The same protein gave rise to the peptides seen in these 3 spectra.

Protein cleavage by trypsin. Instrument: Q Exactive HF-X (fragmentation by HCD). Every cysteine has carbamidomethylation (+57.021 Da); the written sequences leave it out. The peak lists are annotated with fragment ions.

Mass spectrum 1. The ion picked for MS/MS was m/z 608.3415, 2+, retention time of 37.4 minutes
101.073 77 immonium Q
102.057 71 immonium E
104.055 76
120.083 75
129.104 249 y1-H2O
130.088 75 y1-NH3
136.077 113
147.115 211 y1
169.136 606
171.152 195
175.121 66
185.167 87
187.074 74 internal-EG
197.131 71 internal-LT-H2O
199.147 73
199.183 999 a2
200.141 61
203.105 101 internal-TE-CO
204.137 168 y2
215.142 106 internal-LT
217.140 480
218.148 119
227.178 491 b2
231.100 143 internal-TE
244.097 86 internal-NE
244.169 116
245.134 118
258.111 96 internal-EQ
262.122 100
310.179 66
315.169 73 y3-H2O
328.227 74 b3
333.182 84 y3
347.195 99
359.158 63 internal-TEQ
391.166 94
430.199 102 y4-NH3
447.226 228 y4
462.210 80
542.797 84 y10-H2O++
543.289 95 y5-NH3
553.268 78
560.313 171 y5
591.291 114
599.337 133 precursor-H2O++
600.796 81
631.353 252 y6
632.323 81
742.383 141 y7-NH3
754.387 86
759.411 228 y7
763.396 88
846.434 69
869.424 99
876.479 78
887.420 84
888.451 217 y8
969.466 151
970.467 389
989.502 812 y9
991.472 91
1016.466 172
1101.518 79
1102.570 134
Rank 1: ILTEQALNEGK
Confidence: near certain, 99%

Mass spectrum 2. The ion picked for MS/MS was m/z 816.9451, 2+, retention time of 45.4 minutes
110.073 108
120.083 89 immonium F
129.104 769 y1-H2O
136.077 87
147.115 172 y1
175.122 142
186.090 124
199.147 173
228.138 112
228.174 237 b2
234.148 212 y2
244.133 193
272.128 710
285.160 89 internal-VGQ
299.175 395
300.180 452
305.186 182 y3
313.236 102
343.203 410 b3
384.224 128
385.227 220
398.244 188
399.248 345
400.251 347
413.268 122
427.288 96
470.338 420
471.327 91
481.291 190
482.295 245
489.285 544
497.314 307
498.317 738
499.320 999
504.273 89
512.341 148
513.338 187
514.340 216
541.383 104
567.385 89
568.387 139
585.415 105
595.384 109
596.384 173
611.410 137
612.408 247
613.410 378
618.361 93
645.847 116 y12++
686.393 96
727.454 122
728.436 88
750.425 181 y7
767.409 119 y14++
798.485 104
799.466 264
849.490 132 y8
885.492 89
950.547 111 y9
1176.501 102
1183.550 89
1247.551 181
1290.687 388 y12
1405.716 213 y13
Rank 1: VKDPDQTVGQFLASK
Confidence: near certain, 99%

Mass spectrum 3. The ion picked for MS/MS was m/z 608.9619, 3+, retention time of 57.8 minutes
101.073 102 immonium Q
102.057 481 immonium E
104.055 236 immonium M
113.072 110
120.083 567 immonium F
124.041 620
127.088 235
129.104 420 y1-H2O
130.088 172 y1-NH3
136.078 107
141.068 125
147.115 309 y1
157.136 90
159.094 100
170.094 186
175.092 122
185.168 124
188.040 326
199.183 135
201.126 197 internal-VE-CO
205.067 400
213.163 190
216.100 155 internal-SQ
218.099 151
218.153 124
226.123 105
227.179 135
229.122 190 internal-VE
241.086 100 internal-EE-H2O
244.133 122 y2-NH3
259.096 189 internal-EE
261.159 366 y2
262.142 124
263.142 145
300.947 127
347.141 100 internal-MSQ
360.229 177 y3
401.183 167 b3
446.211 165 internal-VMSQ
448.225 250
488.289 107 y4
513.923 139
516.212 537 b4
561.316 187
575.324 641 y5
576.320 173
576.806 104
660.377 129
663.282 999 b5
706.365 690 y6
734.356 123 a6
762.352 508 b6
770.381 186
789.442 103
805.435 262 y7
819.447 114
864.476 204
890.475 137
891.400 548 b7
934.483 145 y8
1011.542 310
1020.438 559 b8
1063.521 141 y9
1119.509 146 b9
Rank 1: REDN[Deamidated]FVEEVMSQVNK
Confidence: near certain, 99%

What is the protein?
Elongation factor Ts (tsf, A0AAW9JZS4, Carnobacterium maltaromaticum).

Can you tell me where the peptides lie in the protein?
ILTEQALNEGK (208-218), VKDPDQTVGQFLASK (246-260), REDNFVEEVMSQVNK (279-293).

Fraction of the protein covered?
Sequence coverage is 14% (41 of 293 residues).